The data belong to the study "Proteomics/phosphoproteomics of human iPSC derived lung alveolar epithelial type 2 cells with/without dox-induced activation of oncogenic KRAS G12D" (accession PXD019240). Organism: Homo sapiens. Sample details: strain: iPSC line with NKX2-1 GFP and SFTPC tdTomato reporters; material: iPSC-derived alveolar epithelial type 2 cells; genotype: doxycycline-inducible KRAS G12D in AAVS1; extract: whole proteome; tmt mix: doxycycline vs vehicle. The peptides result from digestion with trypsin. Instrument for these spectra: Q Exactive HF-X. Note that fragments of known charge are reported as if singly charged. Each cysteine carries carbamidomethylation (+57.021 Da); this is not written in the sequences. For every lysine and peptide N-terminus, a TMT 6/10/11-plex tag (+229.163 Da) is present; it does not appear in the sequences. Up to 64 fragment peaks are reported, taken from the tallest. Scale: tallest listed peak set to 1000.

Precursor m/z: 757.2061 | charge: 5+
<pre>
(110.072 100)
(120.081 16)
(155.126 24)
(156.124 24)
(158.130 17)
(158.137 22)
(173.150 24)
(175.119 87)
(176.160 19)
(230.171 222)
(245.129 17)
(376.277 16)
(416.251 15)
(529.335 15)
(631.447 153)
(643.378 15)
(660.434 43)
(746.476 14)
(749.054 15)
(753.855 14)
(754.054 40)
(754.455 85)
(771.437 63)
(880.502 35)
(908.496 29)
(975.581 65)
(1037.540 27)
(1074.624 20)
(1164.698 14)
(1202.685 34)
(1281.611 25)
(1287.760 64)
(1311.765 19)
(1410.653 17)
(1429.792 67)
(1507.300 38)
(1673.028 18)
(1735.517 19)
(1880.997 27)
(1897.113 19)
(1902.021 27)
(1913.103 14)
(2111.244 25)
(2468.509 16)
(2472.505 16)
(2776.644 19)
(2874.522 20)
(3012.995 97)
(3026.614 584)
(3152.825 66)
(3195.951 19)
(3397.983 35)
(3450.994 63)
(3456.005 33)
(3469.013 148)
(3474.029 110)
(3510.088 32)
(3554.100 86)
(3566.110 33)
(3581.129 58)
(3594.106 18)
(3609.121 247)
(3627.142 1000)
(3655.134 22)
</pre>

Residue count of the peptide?
It contains 26 residues.

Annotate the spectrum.
175.119 (y1+) | 660.434 (y3+) | 975.581 (y6+) | 1429.792 (y10+) | 1902.021 (y14+) | 2874.522 (y20+) | 416.251 (b1+) | 529.335 (b2+) | 643.378 (b3+) | 771.437 (b5+) | 908.496 (b6+) | 1037.540 (b7+) | 1281.611 (b9+) | 1410.653 (b10+) | 1880.997 (b12+) | 753.855 (b11-NH3++) | 880.502 (a6+) | 110.072 (imm. H) | 120.081 (imm. F) | 230.171 (tag ion)

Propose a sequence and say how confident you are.
WINAGHEEDELKPFVEPELDISDQKR, 99%